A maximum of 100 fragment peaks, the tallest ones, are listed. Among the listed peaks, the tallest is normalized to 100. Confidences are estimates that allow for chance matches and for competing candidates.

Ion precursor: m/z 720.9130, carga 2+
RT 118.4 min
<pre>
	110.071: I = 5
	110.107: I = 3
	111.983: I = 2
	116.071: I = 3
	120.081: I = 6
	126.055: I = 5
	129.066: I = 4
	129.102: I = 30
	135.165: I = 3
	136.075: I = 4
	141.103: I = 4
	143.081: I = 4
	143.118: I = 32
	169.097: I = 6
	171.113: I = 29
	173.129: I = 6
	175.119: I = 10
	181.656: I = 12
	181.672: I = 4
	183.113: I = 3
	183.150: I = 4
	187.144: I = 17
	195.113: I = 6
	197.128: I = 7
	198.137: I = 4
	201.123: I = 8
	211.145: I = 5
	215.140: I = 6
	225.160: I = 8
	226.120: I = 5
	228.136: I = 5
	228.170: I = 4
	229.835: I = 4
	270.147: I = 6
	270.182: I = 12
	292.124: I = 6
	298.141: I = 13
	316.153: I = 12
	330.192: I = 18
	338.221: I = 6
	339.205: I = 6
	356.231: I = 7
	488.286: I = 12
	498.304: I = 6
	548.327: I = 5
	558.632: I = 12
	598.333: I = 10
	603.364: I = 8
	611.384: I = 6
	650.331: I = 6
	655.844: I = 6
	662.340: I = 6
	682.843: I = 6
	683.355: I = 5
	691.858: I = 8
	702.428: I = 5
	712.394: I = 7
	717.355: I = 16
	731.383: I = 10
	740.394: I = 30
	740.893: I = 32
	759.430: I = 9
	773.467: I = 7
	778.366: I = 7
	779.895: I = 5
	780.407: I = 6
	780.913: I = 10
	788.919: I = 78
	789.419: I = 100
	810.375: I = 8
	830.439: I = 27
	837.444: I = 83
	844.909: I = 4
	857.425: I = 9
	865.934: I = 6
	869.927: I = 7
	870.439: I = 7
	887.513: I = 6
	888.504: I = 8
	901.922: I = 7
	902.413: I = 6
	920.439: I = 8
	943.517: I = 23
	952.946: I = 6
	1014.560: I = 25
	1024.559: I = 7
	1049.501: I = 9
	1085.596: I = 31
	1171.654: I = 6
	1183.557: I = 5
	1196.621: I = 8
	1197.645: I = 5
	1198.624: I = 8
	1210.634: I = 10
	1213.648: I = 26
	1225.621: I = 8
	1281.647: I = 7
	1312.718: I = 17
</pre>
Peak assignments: 175.12 = y1; 488.29 = y4; 717.36 = y6; 830.44 = y7; 943.52 = y8; 1014.56 = y9; 1085.60 = y10; 1213.65 = y11; 1312.72 = y12; 228.17 = b2; 356.23 = b3; 498.30 = b5; 611.38 = b6; 1196.62 = y11-NH3; 598.33 = y11-H2O++; 211.15 = b2-NH3; 338.22 = b3-H2O; 339.21 = b3-NH3; 712.39 = precursor-NH3++
Candidates, best first:
1. KVQAAIINDLAER (confidence 0.99)
Modified residues: none; Formula: C62H109N19O20; Calculated mass: 1439.8096 Da; Mass error: +1.3 ppm; Matched intensity: 22%; Cleavages seen: 9 of 12; Organism: Mycobacterium tuberculosis; Residues whose order the peaks leave open: N8-D9, L10-E12

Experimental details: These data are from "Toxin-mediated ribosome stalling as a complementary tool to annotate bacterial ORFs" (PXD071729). Taxonomy: Mycobacterium tuberculosis H37Rv. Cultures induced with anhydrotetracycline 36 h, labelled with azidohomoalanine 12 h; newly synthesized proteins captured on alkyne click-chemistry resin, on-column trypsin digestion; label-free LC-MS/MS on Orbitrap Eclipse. Proteins were cut into peptides with trypsin. The peptides were measured on Orbitrap Eclipse.